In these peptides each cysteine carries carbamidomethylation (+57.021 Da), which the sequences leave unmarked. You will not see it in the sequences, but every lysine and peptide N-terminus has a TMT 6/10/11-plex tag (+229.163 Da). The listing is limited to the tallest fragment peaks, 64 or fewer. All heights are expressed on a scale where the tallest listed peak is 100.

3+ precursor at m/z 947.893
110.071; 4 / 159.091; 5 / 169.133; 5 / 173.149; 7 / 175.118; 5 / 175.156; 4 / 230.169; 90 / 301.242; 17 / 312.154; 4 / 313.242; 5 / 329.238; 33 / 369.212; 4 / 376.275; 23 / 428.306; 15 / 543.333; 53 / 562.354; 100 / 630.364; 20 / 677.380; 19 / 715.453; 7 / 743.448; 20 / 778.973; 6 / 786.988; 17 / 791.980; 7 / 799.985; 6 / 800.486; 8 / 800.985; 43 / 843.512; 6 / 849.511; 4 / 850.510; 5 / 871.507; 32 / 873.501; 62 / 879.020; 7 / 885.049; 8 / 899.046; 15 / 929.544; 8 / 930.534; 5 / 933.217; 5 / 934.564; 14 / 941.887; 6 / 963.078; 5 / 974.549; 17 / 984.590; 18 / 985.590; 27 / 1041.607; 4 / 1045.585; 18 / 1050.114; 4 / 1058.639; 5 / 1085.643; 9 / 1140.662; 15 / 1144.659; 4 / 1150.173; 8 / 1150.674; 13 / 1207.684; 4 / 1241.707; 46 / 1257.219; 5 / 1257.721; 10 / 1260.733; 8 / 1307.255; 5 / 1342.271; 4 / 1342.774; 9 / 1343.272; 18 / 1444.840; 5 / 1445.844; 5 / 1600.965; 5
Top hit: VVDSLQLTGTKPVATPVDWK
Conf.: very high, 99%
Monoisotopic mass: 2840.6620 Da
Bond coverage: 18 of 19
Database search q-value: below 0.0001
Protein: Peroxiredoxin-6 (Prdx6, O08709)
Species: Mus musculus
Measured neutral mass: 2840.657 Da
Annotation: 562.35 [y2]; 230.17 [intact tag]; 873.50 [y5]; 543.33 [b3]; 1241.71 [y9]; 800.99 [b11++]; 329.24 [b1]; 871.51 [b6]; 376.28 [y1]; 630.36 [b4]; 743.45 [b5]; 677.38 [y3]; 1045.59 [y7]; 984.59 [b7]; 974.55 [y6]; 301.24 [a1]; 1140.66 [b18++]; 899.05 [b13++]; 428.31 [b2]; 934.56 [b14++]; 1150.67 [y17++ isotope]; 1257.72 [y19++ isotope]; 1085.64 [b8]; 1150.17 [y17++]; 929.54 [y13++]; 800.49 [y10++ isotope]; 791.98 [b11-H2O++]; 879.02 [y12++]; 715.45 [a5]; 941.89 [prec-H2O+++]; 799.99 [y10++]; 843.51 [a6]; 1257.22 [y19++]; 159.09 [imm(W)]; 850.51 [y11++]; 1600.97 [b11]; 849.51 [b12++]; 1207.68 [y18++]; 1050.11 [y15++]; 1144.66 [y8]; 312.15 [int(PVD)]; 1041.61 [y15-NH3++]; 369.21 [int(PVAT)]

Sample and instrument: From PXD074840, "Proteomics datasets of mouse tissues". This sample is of Mus musculus origin. Conditions of this sample: strain: C57BL/6N; sex: male and female mixed in TMT set. Protein digestion was performed with trypsin. How were the spectra acquired? On Orbitrap Exploris 240, using HCD.